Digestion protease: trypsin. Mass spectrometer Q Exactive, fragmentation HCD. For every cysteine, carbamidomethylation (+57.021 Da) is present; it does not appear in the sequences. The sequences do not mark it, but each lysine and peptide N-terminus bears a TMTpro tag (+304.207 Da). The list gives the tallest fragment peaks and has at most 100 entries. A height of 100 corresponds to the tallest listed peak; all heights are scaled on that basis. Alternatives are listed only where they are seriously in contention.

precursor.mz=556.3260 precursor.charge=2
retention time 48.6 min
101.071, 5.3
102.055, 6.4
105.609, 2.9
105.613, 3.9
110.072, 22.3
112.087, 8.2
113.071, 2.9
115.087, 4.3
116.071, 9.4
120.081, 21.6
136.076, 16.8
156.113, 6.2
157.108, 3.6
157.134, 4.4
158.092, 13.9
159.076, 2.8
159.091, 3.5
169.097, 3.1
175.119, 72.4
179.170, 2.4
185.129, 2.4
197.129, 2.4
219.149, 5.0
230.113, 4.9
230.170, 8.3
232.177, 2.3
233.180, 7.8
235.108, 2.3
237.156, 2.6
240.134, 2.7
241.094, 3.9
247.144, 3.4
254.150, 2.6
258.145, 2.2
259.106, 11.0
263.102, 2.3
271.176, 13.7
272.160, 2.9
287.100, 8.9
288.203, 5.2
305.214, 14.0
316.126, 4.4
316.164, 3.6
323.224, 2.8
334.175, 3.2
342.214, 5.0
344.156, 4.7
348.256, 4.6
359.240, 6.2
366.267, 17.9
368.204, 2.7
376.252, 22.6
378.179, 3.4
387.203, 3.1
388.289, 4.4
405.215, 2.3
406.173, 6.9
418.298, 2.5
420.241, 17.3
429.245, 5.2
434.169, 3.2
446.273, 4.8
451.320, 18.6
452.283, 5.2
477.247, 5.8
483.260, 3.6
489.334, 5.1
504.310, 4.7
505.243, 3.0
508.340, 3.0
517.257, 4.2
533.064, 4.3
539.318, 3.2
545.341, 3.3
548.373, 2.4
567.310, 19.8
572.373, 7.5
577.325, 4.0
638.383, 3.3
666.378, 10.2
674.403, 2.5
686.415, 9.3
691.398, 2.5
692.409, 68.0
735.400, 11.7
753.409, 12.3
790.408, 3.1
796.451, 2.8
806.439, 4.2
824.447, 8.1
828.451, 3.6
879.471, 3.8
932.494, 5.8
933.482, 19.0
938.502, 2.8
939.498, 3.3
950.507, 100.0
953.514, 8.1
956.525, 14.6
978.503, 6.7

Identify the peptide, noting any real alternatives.
DFVSALR
Reliability: very high, 99%

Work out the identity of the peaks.
112.087 [immonium R-NH3]; 120.081 [immonium F]; 157.108 [y_1-H2O]; 158.092 [y_1-NH3]; 175.119 [y_1]; 240.134 [internal-VSA-H2O]; 254.150 [internal-SAL-H2O]; 258.145 [internal-VSA]; 271.176 [y_2-NH3]; 272.160 [internal-SAL]; 288.203 [y_2]; 305.214 [whole tag]; 316.164 [internal-FVS-H2O]; 334.175 [internal-FVS]; 342.214 [y_3-NH3]; 359.240 [y_3]; 405.215 [internal-FVSA]; 420.241 [b_1]; 429.245 [y_4-NH3]; 446.273 [y_4]; 539.318 [a_2]; 545.341 [y_5]; 567.310 [b_2]; 638.383 [a_3]; 666.378 [b_3]; 674.403 [y_6-H2O]; 692.409 [y_6]; 735.400 [b_4-H2O]; 753.409 [b_4]; 796.451 [a_5]; 806.439 [b_5-H2O]; 824.447 [b_5]

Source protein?
Brefeldin A-inhibited guanine nucleotide-exchange protein 1 (ARFGEF1, Q9Y6D6), residues 776 to 782.